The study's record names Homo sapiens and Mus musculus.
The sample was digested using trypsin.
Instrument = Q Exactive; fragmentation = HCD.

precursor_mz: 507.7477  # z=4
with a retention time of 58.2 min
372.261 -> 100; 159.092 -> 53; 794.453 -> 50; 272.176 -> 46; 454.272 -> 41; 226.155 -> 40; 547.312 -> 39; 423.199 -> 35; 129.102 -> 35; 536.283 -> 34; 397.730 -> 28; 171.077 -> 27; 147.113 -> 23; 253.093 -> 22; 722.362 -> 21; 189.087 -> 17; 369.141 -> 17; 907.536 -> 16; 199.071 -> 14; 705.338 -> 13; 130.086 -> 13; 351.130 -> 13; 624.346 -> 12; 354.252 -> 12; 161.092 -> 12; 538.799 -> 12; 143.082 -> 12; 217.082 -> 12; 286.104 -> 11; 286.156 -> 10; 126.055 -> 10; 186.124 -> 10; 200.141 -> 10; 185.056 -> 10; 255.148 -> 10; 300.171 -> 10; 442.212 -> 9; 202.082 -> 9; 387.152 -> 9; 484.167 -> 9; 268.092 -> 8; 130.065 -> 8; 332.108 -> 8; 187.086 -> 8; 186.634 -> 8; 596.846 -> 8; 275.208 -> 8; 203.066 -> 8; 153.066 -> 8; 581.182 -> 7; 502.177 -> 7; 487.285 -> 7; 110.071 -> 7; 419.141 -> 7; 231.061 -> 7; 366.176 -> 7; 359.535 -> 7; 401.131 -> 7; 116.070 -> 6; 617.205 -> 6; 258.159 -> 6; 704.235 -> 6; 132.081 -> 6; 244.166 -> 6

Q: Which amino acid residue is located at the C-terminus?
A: Lysine, written K.

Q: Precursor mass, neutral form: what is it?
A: Subtract 1.00728 from the m/z and multiply the result by 4: 2026.962 Da.

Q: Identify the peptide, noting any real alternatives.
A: ESSTDDSNVWIGLHDPKK
Confidence: high, 99%
Other possibilities: n/a

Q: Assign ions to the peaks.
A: 110.07 imm(H); 129.10 y1-H2O; 130.09 y1-NH3; 147.11 y1; 159.09 imm(W); 185.06 internal DS-H2O; 186.63 y3(2+); 189.09 a2; 199.07 b2-H2O; 202.08 internal SN; 203.07 internal DS; 217.08 b2; 226.16 internal PK; 231.06 internal DD; 253.09 internal HD; 258.16 internal VW-CO; 272.18 internal WI-CO; 275.21 y2; 286.10 b3-H2O; 286.16 internal VW; 300.17 internal WI; 332.11 internal TDD; 354.25 y3-H2O; 366.18 internal LHD; 372.26 y3; 387.15 b4-H2O; 397.73 y7(2+); 419.14 internal STDD; 423.20 internal GLHD; 454.27 y8(2+); 487.29 y4; 502.18 b5-H2O; 538.80 y9-NH3(2+); 547.31 y9(2+); 596.85 y10(2+); 617.21 b6-H2O; 624.35 y5; 704.24 b7-H2O; 794.45 y7; 907.54 y8

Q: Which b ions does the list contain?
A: b2.

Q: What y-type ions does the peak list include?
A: y1, y2, y3, y4, y5, y7, y8, y9 and y10.

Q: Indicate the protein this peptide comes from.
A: Lithostathine-1-beta (REG1B, P48304, Homo sapiens), residues 90 to 107.

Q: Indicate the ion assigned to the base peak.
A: The peak at m/z 372.261 comes from y3, that is, the last 3 residues (PKK), charge 1+.